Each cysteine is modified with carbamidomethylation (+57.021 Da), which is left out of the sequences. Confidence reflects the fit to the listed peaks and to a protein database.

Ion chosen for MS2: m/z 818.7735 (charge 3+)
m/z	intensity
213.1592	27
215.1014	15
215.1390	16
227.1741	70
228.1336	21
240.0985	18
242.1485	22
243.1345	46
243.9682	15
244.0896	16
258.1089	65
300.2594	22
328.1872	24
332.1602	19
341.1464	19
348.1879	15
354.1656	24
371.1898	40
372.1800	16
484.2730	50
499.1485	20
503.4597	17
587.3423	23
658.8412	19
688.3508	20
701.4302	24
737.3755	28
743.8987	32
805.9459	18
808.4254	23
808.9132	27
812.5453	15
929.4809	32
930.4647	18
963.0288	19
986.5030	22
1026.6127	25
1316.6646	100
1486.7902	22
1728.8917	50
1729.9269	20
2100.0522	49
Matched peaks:
348.1879	y3 +NSK
1316.6646	y12
658.8412	y12++
1486.7902	y14 +AV
743.8987	y14++
808.4254	y15++ +E
1728.8917	y16 +L
929.4809	y17++ +E
2100.0522	y19 +EL
227.1741	b2 +LL
484.2730	b4 +QE
242.1485	int. AVA
371.1898	int. LQE
Proposed peptide: LLQELELEAVAEELREGIANSK
Probability correct: 0.90
Next best: -
PTMs: none
Calculated monoisotopic mass: 2453.3013 Da
Mass error: -1.1 ppm
Matched intensity: 44%
Bond coverage: 9 of 21
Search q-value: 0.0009
Source protein: DNA-directed RNA polymerase subunit gamma (rpoC1, Q55085)
Neutral mass: 2453.299 Da

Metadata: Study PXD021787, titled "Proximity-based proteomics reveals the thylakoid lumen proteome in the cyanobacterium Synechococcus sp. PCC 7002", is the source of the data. Species in the dataset: Synechococcus sp. and Picosynechococcus sp. PCC 7002. Recorded for this sample: strain: PCC 7002; material: cells; medium: A+ medium, 37 °C, continuous light; treatment: biotin-phenol 2.5 mM 30 min then H2O2 10 mM 1 min (APEX2 labelling); extract: streptavidin enrichment of biotinylated proteins, on-bead trypsin digest. Protease: trypsin. What were the spectra measured on? Q Exactive HF-X. Fragment m/z values are singly charged equivalents where a charge could be assigned, and as recorded otherwise.